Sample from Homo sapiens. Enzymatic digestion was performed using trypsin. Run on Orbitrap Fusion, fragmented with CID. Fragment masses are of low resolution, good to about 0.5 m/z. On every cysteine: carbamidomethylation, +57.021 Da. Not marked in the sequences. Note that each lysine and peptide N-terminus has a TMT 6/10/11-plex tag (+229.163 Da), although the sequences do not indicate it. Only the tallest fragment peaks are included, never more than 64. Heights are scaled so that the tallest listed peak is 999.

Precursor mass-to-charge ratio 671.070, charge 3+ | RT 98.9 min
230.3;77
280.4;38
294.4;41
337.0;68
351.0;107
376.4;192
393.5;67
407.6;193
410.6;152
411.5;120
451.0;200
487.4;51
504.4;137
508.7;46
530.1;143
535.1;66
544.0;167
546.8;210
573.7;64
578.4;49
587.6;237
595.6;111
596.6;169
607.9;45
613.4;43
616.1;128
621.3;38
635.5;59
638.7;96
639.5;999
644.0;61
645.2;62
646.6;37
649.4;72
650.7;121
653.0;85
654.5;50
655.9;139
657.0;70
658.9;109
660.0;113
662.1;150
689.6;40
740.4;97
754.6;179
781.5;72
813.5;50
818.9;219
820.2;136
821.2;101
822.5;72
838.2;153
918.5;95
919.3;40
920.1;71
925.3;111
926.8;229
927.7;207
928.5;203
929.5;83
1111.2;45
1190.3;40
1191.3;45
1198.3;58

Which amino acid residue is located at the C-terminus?
Lysine, written K.

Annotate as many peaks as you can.
b1²⁺ (294.4), b2²⁺ (351.0), y1 (376.4), b3²⁺ (407.6), b4²⁺ (451.0), y2-NH3 (487.4), y2 (504.4), b5²⁺ (544.0), b6-H2O²⁺ (578.4), b6²⁺ or b1 (587.6), b7²⁺ (616.1), y3-H2O (649.4), b9²⁺ (754.6), y4 (781.5), b3 (813.5), b10²⁺ (818.9)

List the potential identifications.
KLISWSGNYQK
Reliability: near certain, 99%